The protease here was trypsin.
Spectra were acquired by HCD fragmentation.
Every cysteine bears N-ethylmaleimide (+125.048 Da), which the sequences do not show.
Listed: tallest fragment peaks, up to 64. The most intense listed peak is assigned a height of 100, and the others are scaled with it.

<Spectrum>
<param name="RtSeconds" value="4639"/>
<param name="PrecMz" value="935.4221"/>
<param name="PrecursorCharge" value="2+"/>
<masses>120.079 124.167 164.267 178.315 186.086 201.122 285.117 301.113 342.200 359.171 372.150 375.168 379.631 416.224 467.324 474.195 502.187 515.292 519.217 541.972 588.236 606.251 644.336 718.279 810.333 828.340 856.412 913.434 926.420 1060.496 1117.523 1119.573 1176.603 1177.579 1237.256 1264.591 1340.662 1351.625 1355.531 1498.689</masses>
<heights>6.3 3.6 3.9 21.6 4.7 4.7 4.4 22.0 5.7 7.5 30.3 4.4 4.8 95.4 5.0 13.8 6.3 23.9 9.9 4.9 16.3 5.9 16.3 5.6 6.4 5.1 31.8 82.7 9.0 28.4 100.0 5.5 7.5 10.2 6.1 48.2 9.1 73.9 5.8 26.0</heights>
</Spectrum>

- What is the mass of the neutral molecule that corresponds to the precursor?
  Neutral mass: 1868.830 Da; formula: (m/z − 1.00728) × 2.

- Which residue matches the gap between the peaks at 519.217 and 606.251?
  It works out to 87.034, which fits serine (S) (residue mass 87.032).

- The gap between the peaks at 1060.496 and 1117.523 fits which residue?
  The residue mass of glycine (G) is 57.021, which matches the gap of 57.027.

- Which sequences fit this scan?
  DANAFSFGFGPDEVPSGR
Reliability: very high

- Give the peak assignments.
  120.079 → imm(F)
186.086 → int(AN)
301.113 → b3
359.171 → int(GFGP)
372.150 → b4
416.224 → y4
502.187 → b5-NH3
515.292 → y5
519.217 → b5
588.236 → b6-H2O
606.251 → b6
644.336 → y6
810.333 → b8
856.412 → y8
913.434 → y9
926.420 → prec-H2O++
1060.496 → y10
1117.523 → y11
1264.591 → y12
1351.625 → y13
1498.689 → y14

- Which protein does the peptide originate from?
  Peptidase M48 domain-containing protein (FGENESH: predicted gene_6.456, A0A0K3CFD6, Rhodotorula toruloides), residues 809 to 826.